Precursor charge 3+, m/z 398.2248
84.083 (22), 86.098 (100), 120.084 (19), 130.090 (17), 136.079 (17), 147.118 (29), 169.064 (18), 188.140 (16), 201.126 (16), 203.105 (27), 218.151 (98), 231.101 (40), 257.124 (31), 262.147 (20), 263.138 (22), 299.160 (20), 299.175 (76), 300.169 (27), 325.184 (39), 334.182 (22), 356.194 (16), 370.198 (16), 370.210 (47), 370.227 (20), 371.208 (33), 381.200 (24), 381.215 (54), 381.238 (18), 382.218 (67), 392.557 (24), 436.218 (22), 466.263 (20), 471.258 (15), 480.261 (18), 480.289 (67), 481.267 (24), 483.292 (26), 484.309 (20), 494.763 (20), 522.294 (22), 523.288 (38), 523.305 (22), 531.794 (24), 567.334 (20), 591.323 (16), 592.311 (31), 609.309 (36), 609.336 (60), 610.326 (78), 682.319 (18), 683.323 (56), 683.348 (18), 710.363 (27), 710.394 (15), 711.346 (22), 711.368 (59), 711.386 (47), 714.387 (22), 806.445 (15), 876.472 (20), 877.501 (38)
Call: LGQALTEVYAK [near certain, 99%]
Elemental formula: C54H89N13O17
Theoretical neutral mass: 1191.6499 Da
Explained intensity: 39%
Backbone bonds with an ion: 7 of 10
Protein match: Vigilin (HDLBP, Q00341)
Annotation:
- 86.098: Imm-L/I
- 136.079: Imm-Y
- 201.126: y2-NH3+
- 218.151: y2+
- 257.124: int(GQA)
- 299.175: b3+
- 370.210: b4+
- 381.215: y3+
- 392.557: parent-NH3+++
- 466.263: b5-NH3+
- 480.289: y4+
- 483.292: b5+
- 591.323: y5-H2O+
- 592.311: y5-NH3+
- 609.336: y5+
- 710.363: y6+
- 806.445: y7-NH3+
- 876.472: y8-H2O+

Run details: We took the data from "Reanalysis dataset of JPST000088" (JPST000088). The origin of the sample is Homo sapiens. The proteins had been digested by trypsin. The mass spectrometer used for acquisition was TripleTOF 5600.